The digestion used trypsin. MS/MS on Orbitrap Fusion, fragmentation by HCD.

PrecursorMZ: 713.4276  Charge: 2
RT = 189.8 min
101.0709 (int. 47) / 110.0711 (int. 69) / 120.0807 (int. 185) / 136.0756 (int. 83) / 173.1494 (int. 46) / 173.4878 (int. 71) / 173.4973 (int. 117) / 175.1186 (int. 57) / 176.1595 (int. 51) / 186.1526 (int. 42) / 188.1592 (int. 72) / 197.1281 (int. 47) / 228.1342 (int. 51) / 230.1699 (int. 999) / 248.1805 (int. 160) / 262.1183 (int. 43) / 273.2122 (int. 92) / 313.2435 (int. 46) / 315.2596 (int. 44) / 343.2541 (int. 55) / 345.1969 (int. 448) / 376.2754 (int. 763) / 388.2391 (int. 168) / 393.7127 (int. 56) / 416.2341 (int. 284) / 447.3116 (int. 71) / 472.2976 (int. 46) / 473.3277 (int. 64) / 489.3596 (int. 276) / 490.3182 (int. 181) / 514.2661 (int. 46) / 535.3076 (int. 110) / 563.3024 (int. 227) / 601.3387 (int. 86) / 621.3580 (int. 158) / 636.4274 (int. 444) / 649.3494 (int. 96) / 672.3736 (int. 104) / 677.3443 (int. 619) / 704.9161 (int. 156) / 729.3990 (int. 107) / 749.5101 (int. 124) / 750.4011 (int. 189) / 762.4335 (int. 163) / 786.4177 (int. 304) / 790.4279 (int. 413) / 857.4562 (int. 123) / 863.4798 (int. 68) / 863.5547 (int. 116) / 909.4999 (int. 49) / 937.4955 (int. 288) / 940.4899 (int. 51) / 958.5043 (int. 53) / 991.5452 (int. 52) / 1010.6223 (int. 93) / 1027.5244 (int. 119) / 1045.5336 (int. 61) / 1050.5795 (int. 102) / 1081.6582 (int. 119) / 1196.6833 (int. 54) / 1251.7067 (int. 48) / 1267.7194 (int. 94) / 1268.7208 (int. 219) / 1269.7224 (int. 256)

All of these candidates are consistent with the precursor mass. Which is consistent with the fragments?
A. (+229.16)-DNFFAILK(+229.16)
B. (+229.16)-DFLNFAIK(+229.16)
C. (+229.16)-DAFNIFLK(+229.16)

C

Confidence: very high
Peak identities: 120.0807 = immonium F; 228.1342 = int NI; 230.1699 = intact tag; 262.1183 = int FN; 345.1969 = b1; 376.2754 = y1; 388.2391 = a2; 416.2341 = b2; 489.3596 = y2; 535.3076 = a3; 563.3024 = b3; 636.4274 = y3; 649.3494 = a4; 677.3443 = b4; 704.9161 = prec-NH3++; 749.5101 = y4; 762.4335 = a5; 790.4279 = b5; 863.5547 = y5; 909.4999 = a6; 937.4955 = b6; 1010.6223 = y6; 1050.5795 = b7; 1081.6582 = y7